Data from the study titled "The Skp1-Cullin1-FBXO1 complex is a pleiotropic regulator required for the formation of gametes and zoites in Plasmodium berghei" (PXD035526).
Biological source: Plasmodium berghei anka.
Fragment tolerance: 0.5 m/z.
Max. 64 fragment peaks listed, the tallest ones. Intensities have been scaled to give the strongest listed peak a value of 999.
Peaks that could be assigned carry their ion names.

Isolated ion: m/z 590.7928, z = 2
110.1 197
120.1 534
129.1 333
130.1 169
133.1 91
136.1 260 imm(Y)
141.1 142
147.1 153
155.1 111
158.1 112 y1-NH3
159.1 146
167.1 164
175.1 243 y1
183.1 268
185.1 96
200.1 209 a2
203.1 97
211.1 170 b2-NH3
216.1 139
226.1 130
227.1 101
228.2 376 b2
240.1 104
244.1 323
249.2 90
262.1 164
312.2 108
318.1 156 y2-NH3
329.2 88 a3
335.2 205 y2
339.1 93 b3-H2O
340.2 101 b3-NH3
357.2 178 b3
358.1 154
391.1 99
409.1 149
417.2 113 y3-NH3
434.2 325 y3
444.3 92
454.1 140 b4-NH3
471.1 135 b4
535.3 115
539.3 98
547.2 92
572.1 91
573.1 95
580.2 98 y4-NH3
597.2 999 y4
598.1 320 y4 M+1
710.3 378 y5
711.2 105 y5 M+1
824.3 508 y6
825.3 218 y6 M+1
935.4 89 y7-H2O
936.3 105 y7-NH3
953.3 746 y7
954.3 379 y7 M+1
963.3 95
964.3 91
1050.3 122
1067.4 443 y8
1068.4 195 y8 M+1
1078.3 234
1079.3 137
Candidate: INENIYVC[Carbamidomethyl]R (prob. 0.99)
Molecular formula: C50H81N15O16S
Monoisotopic mass: 1179.5706 Da
Precursor mass error: +0.3 ppm
Share of listed intensity explained: 58%
Bonds covered: 8 of 8
Observed mass: 1179.571 Da
Order not shown by the fragments: none